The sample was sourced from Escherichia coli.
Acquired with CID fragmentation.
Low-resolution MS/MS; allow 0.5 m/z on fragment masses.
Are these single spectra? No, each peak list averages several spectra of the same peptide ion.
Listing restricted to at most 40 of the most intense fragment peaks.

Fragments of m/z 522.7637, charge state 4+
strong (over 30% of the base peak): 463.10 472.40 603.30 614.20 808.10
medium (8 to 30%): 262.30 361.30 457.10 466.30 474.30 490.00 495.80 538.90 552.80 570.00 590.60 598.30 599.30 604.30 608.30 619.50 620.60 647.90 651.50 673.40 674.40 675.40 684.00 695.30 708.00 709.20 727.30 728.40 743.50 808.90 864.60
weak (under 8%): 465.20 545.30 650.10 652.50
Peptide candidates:
- FTALFDAHHM(+15.99)NIAELVSR: 99%
Bond coverage: 11 of 17
From protein: Glycine cleavage system transcriptional repressor (gcvR, P0A9I3)
Position in protein: 112-129
Order not shown by the fragments: F5-D6, A7-N11, S17-R18
Fragment matches: y16(3+) (614.20), b14(2+) (808.10), b12(3+) (472.40), y5 (603.30), y6 (674.40), y4 (474.30), b12(2+) (708.00), y3 (361.30), y17(3+) (647.90), b15(2+) (864.60), b13(2+) (743.50), b11(2+) (651.50), y5 iso1 (604.30), y2 (262.30), y15(3+) (590.60), y6 iso1 (675.40), b6 (695.30), y14(3+) (552.80), y12(3+) (465.20)